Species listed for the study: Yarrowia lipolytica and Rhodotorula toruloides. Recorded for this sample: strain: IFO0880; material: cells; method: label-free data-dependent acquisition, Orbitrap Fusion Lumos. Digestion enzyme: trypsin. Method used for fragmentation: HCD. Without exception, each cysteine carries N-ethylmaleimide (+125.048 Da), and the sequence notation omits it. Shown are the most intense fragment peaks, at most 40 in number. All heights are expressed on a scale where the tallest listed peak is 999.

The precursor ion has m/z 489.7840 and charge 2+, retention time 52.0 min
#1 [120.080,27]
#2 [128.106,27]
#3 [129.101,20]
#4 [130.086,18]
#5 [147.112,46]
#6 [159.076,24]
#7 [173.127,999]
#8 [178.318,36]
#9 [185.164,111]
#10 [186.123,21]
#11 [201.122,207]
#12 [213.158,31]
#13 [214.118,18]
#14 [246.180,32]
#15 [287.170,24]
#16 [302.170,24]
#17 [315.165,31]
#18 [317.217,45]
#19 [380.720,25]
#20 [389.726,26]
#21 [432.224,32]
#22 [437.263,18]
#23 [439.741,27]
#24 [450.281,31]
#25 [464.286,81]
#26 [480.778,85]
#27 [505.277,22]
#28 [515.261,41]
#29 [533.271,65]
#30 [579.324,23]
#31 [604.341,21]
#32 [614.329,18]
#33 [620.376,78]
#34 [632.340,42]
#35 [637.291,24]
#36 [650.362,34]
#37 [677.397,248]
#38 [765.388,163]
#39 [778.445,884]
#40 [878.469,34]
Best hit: SITGGVFAVK
Confidence in the match: near certain, 99%
Mods: none | Chemical formula: C45H75N11O13 | Calculated mass: 977.5546 Da | Error: -1.2 ppm | Share of listed intensity explained: 78% | Bond coverage: 7 of 9 | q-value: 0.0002 | Precursor neutral mass: 977.553 Da
Assigned peaks:
147.112 y(1) +K
246.180 y(2) +V
317.217 y(3) +A
464.286 y(4) +F
620.376 y(6) +GV
677.397 y(7) +G
778.445 y(8) +T
389.726 y(8)²⁺
201.122 b(2) +SI
302.170 b(3) +T
129.101 y(1)-H2O
130.086 y(1)-NH3
380.720 y(8)-H2O²⁺
437.263 y(9)-H2O²⁺
173.127 a(2)
480.778 prec-H2O²⁺
159.076 TG internal
214.118 GGV internal
315.165 TGGV internal
120.080 immonium F